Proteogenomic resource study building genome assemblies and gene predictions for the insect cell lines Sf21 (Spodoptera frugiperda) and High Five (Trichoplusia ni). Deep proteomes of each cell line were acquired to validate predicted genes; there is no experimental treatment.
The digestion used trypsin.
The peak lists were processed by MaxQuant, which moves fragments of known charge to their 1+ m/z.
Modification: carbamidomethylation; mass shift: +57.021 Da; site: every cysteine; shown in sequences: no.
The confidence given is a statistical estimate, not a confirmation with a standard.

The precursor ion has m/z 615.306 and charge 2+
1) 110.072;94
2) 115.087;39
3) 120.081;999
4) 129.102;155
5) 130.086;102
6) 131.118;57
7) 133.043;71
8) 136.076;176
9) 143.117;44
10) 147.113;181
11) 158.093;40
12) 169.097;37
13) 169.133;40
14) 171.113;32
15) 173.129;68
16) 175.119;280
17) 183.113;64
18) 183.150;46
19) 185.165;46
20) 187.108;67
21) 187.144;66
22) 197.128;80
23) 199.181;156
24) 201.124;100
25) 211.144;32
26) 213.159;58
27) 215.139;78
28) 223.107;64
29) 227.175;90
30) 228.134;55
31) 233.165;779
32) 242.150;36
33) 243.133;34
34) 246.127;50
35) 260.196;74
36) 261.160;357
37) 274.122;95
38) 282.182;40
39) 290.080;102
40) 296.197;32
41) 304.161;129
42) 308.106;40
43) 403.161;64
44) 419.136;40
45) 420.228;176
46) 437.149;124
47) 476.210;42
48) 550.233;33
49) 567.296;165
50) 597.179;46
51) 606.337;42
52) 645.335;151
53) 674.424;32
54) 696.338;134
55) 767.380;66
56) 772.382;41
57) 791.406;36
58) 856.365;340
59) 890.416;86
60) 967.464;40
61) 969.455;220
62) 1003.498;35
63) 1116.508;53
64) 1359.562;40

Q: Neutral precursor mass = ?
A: 1228.597 Da, where the mass equals 2 times (m/z − 1.00728).

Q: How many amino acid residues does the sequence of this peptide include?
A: A total of 9 residues.

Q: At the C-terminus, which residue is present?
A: K = lysine.

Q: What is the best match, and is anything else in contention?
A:
#1 LFLCEFCLK | high, 99%

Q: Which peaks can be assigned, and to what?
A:
120.081: Imm-F
129.102: y1-H2O
130.086: y1-NH3
133.043: Imm-C(cam)
147.113: y1
233.165: a2
246.127: int. LC-CO
260.196: y2
261.160: b2
274.122: int. LC
290.080: int. CE
308.106: int. FC
419.136: int. CEF-H2O
420.228: y3
437.149: int. CEF
550.233: int. FLCE
567.296: y4
597.179: int. CEFC
696.338: y5
856.365: y6
969.455: y7

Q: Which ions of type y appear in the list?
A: y1, y2, y3, y4, y5, y6 and y7.

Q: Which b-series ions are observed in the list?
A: b2.

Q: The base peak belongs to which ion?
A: The peak at m/z 120.081 is Imm-F: the immonium ion of phenylalanine.